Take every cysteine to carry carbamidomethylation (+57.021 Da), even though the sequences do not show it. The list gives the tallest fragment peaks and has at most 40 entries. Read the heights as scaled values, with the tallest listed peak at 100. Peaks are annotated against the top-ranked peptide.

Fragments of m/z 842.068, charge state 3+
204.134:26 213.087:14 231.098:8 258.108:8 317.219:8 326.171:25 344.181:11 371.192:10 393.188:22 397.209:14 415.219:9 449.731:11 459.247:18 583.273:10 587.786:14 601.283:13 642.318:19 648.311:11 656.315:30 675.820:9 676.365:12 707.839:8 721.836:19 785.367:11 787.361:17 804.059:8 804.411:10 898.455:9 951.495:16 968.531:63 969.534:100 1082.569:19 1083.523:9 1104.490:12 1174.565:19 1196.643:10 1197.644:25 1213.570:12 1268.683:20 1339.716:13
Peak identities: 204.134: y2, 317.219: y3, 676.365: y7, 951.495: y9, 1213.570: y11, 675.820: y12++, 648.311: b6, 785.367: b7, 393.188: b7++, 898.455: b8, 449.731: b8++, 1174.565: b10, 587.786: b10++, 656.315: b11++, 721.836: b12++, 787.361: b13++, 1104.490: b19++
Shortlist: {"DRTGFAHLFEHMMFQGSTNLGK": "99%"}
Molecular formula: C111H166N32O32S2
Calculated mass: 2523.1787 Da
Backbone bonds with an ion: 10 of 21
Precursor neutral mass: 2523.182 Da
Order taken from the database: D1-A6, F9-E10, F14-Q15, G16-N19, G21-K22
Likely also present: ETLAADIPLAIDHFR, 2+, precursor 841.45. Ions: 231.098: b2, 344.181: b3, 415.219: b4, 459.247: y3, 601.283: b6, 968.531: y8, 1196.643: y10

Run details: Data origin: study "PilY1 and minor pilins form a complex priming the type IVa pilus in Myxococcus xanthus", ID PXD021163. Sample organism: Myxococcus xanthus DK 1622. Conditions of this sample: strain: DK1622 derivative. The enzyme used for digestion was trypsin. MS instrument: Q Exactive.